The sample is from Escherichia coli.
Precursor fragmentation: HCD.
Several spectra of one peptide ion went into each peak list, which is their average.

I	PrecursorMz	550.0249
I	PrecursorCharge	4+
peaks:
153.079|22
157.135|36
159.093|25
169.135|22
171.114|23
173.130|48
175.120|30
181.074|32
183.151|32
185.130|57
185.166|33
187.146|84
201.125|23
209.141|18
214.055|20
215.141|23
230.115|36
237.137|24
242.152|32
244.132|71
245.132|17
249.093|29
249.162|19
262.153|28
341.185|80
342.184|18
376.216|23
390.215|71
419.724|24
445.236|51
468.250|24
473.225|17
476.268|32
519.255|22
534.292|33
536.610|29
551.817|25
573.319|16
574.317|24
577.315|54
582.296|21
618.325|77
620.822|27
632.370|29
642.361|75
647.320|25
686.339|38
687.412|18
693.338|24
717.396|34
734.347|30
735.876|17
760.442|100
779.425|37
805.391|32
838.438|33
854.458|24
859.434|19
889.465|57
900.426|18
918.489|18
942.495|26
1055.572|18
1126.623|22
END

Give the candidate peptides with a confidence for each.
{"TGTSSRHVMSIADHVVQESR": "very strong, 99%"}

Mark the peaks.
175.120 [y1+] | 262.153 [y2+] | 519.255 [y4+] | 536.610 [y14+++] | 618.325 [y5+] | 620.822 [y11++] | 686.339 [y12++] | 717.396 [y6+] | 735.876 [y13++] | 854.458 [y7+]

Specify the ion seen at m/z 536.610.
m/z 536.610 is identified as y14+++, representing the last 14 residues (HVMSIADHVVQESR), charge 3+.